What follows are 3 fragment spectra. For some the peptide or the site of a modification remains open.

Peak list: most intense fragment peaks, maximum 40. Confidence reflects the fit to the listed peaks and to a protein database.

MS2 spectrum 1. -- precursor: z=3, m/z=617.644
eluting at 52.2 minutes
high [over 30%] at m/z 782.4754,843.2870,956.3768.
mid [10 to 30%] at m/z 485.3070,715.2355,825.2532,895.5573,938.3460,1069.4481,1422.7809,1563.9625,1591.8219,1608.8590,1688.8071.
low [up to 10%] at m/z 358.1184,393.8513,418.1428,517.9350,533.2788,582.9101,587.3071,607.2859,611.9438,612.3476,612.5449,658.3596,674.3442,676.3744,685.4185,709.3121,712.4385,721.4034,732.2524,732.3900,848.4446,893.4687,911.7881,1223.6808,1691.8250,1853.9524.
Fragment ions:
485.3070: y4
685.4185: y6 +SI
782.4754: y7 +P
895.5573: y8 +L
715.2355: b5
358.1184: b5^2
843.2870: b6 +Q
956.3768: b7 +L
1069.4481: b8 +L
938.3460: b7-H2O
Assignment: C(cam)HEC(cam)QQLLPSIPQLK (good, 90%)
Modified residues: carbamidomethylation on C1 and carbamidomethylation on C4
Calculated monoisotopic mass: 1849.9179 Da
From protein: Aprataxin (APTX, Q7Z2E3)
Species: Homo sapiens

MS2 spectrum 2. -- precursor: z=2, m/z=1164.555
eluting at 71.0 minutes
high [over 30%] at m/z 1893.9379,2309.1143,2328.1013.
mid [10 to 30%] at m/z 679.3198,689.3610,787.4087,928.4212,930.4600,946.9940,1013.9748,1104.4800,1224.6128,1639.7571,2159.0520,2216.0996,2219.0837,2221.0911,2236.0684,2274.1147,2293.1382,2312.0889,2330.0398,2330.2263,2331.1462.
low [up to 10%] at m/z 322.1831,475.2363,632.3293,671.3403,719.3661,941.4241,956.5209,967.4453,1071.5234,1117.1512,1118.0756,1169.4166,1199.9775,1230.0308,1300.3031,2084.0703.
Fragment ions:
322.1831: y2 +FR
679.3198: y5 +PEM
941.4241: y7 +DF
1104.4800: y8 +Y
1639.7571: y13
475.2363: b4
689.3610: b6 +TL
1224.6128: b11
671.3403: b6-H2O
930.4600: b9-H2O
2328.1013: p
Assignment: FQAQTLGTTYIYDFPEMFR (good, 90%)
Modified residues: none
Calculated monoisotopic mass: 2327.0933 Da
From protein: Acetyl-CoA carboxylase 2 (ACACB, O00763)
Species: Homo sapiens

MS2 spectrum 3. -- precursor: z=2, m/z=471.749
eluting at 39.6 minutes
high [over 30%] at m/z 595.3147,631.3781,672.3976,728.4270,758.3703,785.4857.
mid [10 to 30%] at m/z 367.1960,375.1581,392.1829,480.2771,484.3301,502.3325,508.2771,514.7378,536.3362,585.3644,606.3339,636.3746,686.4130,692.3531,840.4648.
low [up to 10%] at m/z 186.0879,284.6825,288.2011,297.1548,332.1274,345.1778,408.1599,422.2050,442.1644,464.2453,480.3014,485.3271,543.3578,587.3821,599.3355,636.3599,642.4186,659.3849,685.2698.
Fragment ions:
367.1960: y3 +YGK
480.2771: y4 +I
595.3147: y5 +D
758.3703: y6 +Y
392.1829: int IYD
Assignment: AIYDIYGK (fair, 80%)

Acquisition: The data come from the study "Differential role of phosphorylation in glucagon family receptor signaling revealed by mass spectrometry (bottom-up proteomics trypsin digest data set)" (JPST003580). The sample was taken from Homo sapiens. Recorded for this sample: strain: FreeStyle 293-F; material: cells; treatment: biotinylated GCGR agonist; dose: 1 µM; time: 10 min. Digestion protease: trypsin.